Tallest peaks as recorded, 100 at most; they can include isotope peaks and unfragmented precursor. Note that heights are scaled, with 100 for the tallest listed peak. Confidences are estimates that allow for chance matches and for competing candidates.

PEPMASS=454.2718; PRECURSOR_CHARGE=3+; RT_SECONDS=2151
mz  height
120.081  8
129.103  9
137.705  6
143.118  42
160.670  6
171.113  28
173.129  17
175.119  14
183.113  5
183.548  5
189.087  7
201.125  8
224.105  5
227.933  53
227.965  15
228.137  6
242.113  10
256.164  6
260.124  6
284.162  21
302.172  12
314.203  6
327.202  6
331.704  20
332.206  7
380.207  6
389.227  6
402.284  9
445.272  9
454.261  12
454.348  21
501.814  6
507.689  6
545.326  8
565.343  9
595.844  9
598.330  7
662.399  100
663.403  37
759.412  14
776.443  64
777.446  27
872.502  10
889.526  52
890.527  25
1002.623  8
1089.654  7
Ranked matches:
- VATSILNPYVKR, probability 0.99
Modified residues: none
Precursor error: +4.5 ppm
Share of listed intensity explained: 77%
Backbone bonds with an ion: 9 of 11
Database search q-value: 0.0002
Precursor neutral mass: 1359.794 Da
Order taken from the database: V1-A2, V10-K11
Fragment ions:
662.399  y_5
776.443  y_6
889.526  y_7
143.118  a_2
663.403  y_5 iso1
171.113  b_2
777.446  y_6 iso1
890.527  y_7 iso1
284.162  int(TSI-H2O)
331.704  y_5++
173.129  int(SI-CO)
175.119  y_1
759.412  y_6-NH3
302.172  int(TSI)
872.502  y_7-NH3
242.113  int(ATS-H2O)
565.343  y_4
402.284  y_3
445.272  y_7++
595.844  y_10++
1002.623  y_8
201.125  int(SI)
545.326  y_9++
189.087  int(TS)
1089.654  y_9
332.206  y_5++ iso1
260.124  int(ATS)
380.207  y_6-NH3++
228.137  int(LN)
501.814  y_8++
183.113  int(SI-H2O)

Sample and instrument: Species listed for the study: Mus musculus and Heterocephalus glaber. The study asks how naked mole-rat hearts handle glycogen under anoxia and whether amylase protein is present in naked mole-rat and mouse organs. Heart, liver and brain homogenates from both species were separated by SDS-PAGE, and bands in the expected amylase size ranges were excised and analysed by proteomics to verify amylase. Sample details: extract: in-gel tryptic digest. Proteins were cut into peptides with trypsin. Acquired on Orbitrap Exploris 480 with HCD.